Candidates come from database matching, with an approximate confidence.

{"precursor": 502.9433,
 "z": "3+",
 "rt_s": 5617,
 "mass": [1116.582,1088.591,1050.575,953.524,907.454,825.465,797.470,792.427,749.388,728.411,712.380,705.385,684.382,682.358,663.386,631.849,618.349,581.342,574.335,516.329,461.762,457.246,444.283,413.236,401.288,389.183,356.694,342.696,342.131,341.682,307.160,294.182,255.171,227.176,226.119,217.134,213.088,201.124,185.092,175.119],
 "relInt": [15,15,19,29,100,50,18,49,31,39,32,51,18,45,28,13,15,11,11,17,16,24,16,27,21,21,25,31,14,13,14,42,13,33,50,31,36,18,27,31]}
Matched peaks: a2 (217.134); y2 (294.182); b5 2+ (307.160); y5 2+ (341.682); b6 2+ (356.694); int(PQY) (389.183); b7 2+ (413.236); y3 (457.246); b8 2+ (461.762); y9 2+ (574.335); y10 2+ (631.849); y5 (682.358); a6 (684.382); y11 2+ (705.385); b6 (712.380); a7 (797.470); b7 (825.465); b9 (1050.575)
Likeliest peptide: PFDRPVLPQYFK, 99%
Formula: C74H107N17O17
Theoretical neutral mass: 1505.8031 Da
Share of listed intensity explained: 42%
Backbone bonds with an ion: 9 of 11
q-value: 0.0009
Measured neutral mass: 1505.808 Da
Order taken from the database: R4-P5, F11-K12

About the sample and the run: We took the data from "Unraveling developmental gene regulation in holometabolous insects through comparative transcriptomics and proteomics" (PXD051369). The sample is from Bombyx mori. Conditions of this sample: material: whole animal; time: pupa, day 3 post-pupation; stage: pupa. Proteolytic enzyme: trypsin. Fragmentation by HCD; spectra measured on Orbitrap Exploris 480.